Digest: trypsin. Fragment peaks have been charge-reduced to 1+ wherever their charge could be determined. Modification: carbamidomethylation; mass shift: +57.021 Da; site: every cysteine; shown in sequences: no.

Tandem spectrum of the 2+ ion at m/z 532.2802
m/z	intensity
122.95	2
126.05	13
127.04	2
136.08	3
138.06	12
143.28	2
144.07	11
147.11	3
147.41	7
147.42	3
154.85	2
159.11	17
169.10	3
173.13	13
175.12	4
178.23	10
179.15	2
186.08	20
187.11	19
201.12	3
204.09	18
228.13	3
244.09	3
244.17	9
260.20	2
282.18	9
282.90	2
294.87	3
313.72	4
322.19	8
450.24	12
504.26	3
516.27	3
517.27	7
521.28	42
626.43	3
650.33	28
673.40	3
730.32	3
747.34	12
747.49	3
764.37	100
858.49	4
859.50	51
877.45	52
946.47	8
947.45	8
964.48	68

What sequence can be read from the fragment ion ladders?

Converting the precursor at m/z 532.2802 (2+) to neutral mass gives 1062.546 Da.

The y ions, taken from the C-terminus, build up from water plus a proton (19.018):
y1 175.12: +156.10 = R
y2 322.19: +147.07 = F
y3 450.24: +128.05 = Q
y4 521.28: +71.04 = A
y5 650.33: +129.05 = E
y6 764.37: +114.04 = N
y7 877.45: +113.08 = L/I
y8 964.48: +87.03 = S
Spacing between the final y ion and MH+: 99.07 = V

Answer: the peptide is VSLNEAQFR, with calculated mass 1062.546 Da. The steps do not tell L from I, so the letters chosen there are not shown by the ladders.

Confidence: very strong
Annotated peaks:
175.12  y1
322.19  y2
450.24  y3
521.28  y4
650.33  y5
764.37  y6
877.45  y7
964.48  y8
187.11  b2
504.26  y4-17
747.34  y6-17
946.47  y8-18
947.45  y8-17
169.10  b2-18
282.18  b3-18
159.11  a2
173.13  int SL-28
201.12  int SL
228.13  int LN
244.09  int NE